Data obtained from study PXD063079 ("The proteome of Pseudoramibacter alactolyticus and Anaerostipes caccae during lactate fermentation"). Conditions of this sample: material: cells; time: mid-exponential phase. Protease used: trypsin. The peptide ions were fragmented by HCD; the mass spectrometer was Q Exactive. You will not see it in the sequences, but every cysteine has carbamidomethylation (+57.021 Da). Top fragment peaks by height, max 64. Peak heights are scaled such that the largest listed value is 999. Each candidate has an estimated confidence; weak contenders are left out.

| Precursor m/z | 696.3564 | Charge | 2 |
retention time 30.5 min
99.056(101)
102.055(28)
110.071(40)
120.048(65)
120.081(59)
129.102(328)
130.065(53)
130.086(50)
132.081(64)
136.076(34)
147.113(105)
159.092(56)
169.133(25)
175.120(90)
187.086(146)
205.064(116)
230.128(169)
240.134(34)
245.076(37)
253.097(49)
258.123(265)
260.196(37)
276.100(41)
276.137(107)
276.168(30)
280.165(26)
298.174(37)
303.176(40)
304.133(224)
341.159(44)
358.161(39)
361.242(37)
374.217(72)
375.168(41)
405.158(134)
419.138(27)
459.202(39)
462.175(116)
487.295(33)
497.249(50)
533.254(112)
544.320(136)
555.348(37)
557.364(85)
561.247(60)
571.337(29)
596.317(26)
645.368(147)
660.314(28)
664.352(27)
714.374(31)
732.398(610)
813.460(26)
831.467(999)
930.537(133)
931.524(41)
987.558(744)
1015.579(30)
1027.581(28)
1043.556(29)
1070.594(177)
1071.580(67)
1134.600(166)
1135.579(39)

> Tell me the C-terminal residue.
That is arginine (R).

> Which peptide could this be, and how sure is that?
* AWM[Oxidation]GVVSTGLAQR, 0.99

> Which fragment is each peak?
159.092 → imm(W)
175.120 → y1
205.064 → int. M[Oxidation]G
230.128 → a2
258.123 → b2
303.176 → y2
304.133 → int. M[Oxidation]GV
341.159 → b3-CH4SO
374.217 → y3
405.158 → b3
462.175 → b4
487.295 → y4
497.249 → b5-CH4SO
533.254 → a5
544.320 → y5
561.247 → b5
596.317 → b6-CH4SO
645.368 → y6
660.314 → b6
732.398 → y7
813.460 → y8-H2O
831.467 → y8
930.537 → y9
987.558 → y10
1070.594 → y11-CH4SO
1134.600 → y11

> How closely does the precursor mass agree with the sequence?
The calculated m/z is 696.3586, so the error is -3.2 ppm.